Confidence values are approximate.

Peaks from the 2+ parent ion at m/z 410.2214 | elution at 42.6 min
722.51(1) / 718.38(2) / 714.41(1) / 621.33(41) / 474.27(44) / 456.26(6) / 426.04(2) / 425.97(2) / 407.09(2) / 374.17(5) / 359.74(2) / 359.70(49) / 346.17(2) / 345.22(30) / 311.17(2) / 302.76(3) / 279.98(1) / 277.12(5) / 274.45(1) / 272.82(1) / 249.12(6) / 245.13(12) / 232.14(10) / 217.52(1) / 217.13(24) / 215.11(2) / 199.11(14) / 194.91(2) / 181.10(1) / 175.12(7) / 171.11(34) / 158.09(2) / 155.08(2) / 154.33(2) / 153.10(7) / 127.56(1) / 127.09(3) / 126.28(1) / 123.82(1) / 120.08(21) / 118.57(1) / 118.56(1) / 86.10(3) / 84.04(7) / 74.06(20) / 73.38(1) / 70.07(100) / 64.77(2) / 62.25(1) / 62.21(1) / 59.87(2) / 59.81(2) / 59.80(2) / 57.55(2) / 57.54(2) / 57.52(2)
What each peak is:
m/z 175.12: y1
m/z 232.14: y2
m/z 345.22: y3
m/z 474.27: y4
m/z 621.33: y5
m/z 311.17: y5^2
m/z 718.38: y6
m/z 359.70: y6^2
m/z 199.11: b2
m/z 346.17: b3
m/z 158.09: y1-NH3
m/z 215.11: y2-NH3
m/z 456.26: y4-H2O
m/z 181.10: b2-H2O
m/z 74.06: a1
m/z 171.11: a2
m/z 217.13: PF-CO internal
m/z 245.13: PF internal
m/z 249.12: FE-CO internal
m/z 277.12: FE internal
m/z 374.17: PFE internal
m/z 70.07: immonium P
m/z 84.04: immonium E-H2O
m/z 86.10: immonium L/I
m/z 120.08: immonium F
Best match: TPFELGR
How sure: confident
Mods: none
Formula: C37H58N10O11
Calculated monoisotopic mass: 818.4287 Da
Error: -0.5 ppm
Share of listed intensity explained: 89%
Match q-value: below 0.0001
Source protein: Stretchin-Mlck, isoform R (Strn-Mlck, A1ZA73)
Residues: 89-95
Protein's organism: Drosophila melanogaster
Measured neutral mass: 818.428 Da
Stretches of unproven order: none

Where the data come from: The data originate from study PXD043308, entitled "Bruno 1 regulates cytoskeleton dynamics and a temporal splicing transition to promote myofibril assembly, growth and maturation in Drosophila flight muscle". Sample from Drosophila melanogaster. Sample details: material: flight muscle. Protein digestion was performed with trypsin. Fragmentation by HCD; spectra measured on Q Exactive HF.